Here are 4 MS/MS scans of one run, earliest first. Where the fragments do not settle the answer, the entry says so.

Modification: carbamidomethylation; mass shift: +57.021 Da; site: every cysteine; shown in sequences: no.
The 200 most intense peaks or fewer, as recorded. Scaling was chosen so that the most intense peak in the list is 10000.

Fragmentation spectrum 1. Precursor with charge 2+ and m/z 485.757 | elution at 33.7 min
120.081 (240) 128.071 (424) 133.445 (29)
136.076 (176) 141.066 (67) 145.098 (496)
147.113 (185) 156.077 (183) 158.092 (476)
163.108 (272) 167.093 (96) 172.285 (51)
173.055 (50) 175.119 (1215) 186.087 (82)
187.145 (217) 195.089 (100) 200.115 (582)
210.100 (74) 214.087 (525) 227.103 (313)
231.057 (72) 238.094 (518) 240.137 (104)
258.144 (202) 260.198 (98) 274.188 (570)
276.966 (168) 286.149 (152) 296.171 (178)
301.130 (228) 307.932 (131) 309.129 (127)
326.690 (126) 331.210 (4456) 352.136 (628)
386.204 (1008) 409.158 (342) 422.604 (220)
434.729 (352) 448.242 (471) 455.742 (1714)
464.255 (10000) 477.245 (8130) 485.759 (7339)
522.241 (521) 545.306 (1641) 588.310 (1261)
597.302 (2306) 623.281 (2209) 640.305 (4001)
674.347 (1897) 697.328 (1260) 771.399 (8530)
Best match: (carb)-RPEVDGVR 85%
Labelled peaks:
  158.09 y(1)-NH3
  173.06 internal DG
  175.12 y(1)
  200.12 b(1)
  227.10 internal PE
  274.19 y(2)
  331.21 y(3)
  386.20 y(7)++
  477.25 parent-NH3++
  485.76 parent++
  545.31 y(5)
  623.28 b(5)-NH3
  640.31 b(5)
  674.35 y(6)
  697.33 b(6)
  771.40 y(7)

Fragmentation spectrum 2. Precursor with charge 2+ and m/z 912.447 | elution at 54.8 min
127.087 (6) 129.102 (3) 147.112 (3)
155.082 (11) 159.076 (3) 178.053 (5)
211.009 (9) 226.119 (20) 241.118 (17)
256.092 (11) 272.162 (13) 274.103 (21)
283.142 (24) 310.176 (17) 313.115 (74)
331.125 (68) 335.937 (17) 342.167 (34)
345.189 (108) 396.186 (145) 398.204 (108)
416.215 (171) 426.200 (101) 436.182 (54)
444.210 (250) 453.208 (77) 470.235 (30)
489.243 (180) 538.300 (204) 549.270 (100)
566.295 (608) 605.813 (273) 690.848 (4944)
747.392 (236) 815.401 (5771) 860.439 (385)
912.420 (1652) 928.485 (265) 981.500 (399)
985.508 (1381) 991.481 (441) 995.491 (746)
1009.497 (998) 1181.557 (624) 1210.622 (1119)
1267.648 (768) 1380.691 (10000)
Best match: GDTGLP(ox)GPQGIP(ox)GGVGSP(ox)GR 40%
Labelled peaks:
  127.09 internal GP-CO
  155.08 internal GP
  159.08 internal TG
  226.12 internal PQ
  256.09 b(3)-H2O
  272.16 internal TGL
  274.10 b(3)
  283.14 internal GPQ
  313.12 b(4)-H2O
  331.13 b(4)
  345.19 y(3)
  396.19 internal P(ox)GPQ
  416.22 a(5)
  426.20 b(5)-H2O
  444.21 b(5)
  453.21 internal P(ox)GPQG
  489.24 y(5)
  566.30 internal P(ox)GPQGI
  605.81 y(13)++
  690.85 y(15)++
  747.39 y(16)++
  815.40 y(9)
  928.49 y(10)
  981.50 a(11)
  985.51 y(11)
  991.48 b(11)-H2O
  1009.50 b(11)
  1210.62 y(13)
  1267.65 y(14)
  1380.69 y(15)

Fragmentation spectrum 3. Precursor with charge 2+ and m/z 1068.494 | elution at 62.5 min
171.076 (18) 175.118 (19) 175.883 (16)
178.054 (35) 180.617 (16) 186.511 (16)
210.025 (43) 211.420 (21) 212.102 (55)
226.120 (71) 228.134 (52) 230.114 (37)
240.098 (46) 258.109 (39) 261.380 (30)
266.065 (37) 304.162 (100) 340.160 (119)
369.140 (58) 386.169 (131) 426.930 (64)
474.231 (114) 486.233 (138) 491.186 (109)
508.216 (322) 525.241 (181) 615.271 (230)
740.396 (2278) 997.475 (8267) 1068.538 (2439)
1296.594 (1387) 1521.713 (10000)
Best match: (carb)-SVQQEPQNGGAPCPPLEER 35%
Labelled peaks:
  175.12 y(1)
  212.10 b(2)-H2O
  226.12 internal PQ
  228.13 internal VQ
  230.11 b(2)
  240.10 internal QE-H2O
  258.11 internal QE
  304.16 y(2)
  340.16 b(3)-H2O
  386.17 internal QQE
  486.23 b(4)
  525.24 internal PQNGGA
  615.27 b(5)
  740.40 y(6)
  997.48 y(8)
  1296.59 y(12)
  1521.71 y(14)

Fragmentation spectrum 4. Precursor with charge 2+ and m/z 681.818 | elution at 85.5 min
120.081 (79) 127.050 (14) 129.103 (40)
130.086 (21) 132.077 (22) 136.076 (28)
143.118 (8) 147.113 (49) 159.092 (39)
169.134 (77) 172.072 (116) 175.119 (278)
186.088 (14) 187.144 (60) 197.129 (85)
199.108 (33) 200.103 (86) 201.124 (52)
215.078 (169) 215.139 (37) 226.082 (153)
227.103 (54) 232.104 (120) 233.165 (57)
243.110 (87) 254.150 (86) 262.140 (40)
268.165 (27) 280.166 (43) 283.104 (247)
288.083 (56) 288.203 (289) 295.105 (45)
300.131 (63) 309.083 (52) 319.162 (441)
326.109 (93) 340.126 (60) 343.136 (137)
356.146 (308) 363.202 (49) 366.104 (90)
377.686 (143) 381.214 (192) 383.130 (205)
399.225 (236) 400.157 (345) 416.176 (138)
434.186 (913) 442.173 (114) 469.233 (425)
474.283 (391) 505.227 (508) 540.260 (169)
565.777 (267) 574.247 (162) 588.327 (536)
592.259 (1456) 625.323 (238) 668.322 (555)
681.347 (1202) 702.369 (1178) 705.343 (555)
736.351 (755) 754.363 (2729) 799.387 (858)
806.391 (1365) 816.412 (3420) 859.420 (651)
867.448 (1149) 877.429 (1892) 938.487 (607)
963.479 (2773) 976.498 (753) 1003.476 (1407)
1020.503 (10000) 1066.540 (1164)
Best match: (carb)-GNQGFNNNWLR 85%
Labelled peaks:
  120.08 F immonium
  159.09 W immonium
  175.12 y(1)
  186.09 internal QG
  215.08 b(2)
  243.11 internal NQ
  288.20 y(2)
  300.13 internal NQG
  326.11 b(3)-NH3
  343.14 b(3)
  383.13 b(4)-NH3
  400.16 b(4)
  474.28 y(3)
  588.33 y(4)
  702.37 y(5)
  799.39 y(6)-NH3
  816.41 y(6)
  963.48 y(7)
  1003.48 y(8)-NH3
  1020.50 y(8)

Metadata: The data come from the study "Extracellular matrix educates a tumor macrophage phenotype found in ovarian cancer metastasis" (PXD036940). The biological material was derived from Homo sapiens. Proteins were proteolysed with trypsin. The spectra were recorded on Q Exactive.